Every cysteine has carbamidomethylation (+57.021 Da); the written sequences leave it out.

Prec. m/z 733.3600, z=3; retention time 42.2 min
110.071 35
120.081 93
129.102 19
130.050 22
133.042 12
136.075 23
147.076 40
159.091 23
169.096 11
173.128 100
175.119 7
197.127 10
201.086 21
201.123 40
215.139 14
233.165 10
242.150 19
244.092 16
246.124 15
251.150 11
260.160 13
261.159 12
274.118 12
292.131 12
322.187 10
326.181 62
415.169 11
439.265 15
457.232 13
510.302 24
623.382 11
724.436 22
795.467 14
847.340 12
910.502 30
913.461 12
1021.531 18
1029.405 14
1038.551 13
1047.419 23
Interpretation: QSTGQDTEAELQDATLALHGL
P(correct): 0.99
Monoisotopic mass: 2197.0499 Da
Precursor mass error: +3.8 ppm
Bonds covered: 10 of 20
Protein's organism: Homo sapiens
Residues whose order the peaks leave open: Q1-E8, A9-E10, H19-L21
Identified fragments: immonium H at 110.071; int(ALH) at 322.187; y3 at 326.181; y4 at 439.265; y5 at 510.302; y6 at 623.382; y7 at 724.436; y8 at 795.467; b8 at 847.340; y9 at 910.502; y10-17 at 1021.531; b10-18 at 1029.405; y10 at 1038.551; b10 at 1047.419

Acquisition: The biological source of the sample is Homo sapiens. Conditions of this sample: material: urine; clinical group: healthy; extract: protein fraction (ultrafiltration retentate, digested); fraction: fraction 3-5; method: LC-MS/MS, Q Exactive. Spectra were acquired by HCD fragmentation.